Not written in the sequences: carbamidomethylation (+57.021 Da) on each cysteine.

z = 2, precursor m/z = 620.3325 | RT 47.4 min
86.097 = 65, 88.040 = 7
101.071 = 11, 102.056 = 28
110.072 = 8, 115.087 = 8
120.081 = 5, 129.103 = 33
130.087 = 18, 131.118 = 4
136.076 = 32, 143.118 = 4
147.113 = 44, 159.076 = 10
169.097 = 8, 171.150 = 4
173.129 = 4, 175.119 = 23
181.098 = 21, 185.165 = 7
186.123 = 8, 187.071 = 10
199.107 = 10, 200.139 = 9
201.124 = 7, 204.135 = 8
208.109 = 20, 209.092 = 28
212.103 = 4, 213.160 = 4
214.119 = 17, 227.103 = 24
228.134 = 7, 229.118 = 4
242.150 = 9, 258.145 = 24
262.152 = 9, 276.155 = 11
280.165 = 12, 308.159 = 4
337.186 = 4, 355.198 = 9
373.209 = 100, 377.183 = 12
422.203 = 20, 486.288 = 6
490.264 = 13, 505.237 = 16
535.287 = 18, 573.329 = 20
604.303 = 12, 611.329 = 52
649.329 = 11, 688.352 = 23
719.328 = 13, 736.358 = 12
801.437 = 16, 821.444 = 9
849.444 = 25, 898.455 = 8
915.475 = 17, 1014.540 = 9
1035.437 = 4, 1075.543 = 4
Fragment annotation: [(147.113, "y1 +K"), (276.155, "y2 +E"), (373.209, "y3 +P"), (486.288, "y4 +L"), (573.329, "y5 +S"), (688.352, "y6 +D"), (801.437, "y7 +L"), (915.475, "y8 +N"), (1014.540, "y9 +V"), (129.103, "y1-18"), (130.087, "y1-17"), (258.145, "y2-18"), (355.198, "y3-18"), (898.455, "y8-17"), (208.109, "b2-18"), (209.092, "b2-17"), (308.159, "b3-17"), (422.203, "b4-17"), (535.287, "b5-17"), (649.329, "b6-18"), (736.358, "b7-18"), (849.444, "b8-18"), (1075.543, "b10-18"), (101.071, "a1"), (611.329, "parent-18(2+)"), (173.129, "internal SL-28"), (186.123, "internal VN-28"), (199.107, "internal PE-28"), (200.139, "internal NL-28"), (201.124, "internal SL"), (214.119, "internal VN"), (227.103, "internal PE"), (228.134, "internal NL"), (229.118, "internal LD"), (86.097, "imm(L/I)"), (88.040, "imm(D)"), (102.056, "imm(E)")]
Leading candidate: QPVNLDSLPEK
Probability correct: 0.99
Molecular formula: C54H90N14O19
Calculated mass: 1238.6507 Da
Explained intensity: 73%
Cleavages seen: 9 of 10
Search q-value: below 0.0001
Species: Paracoccus denitrificans

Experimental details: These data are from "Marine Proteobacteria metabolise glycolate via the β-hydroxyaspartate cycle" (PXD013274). The sample derives from Paracoccus denitrificans PD1222. Experimental condition: strain: PD1222; material: cells; time: mid-exponential phase; extract: SDS lysate, tryptic peptides (SP3). The peptides result from digestion with trypsin. The peptides were measured on Q Exactive.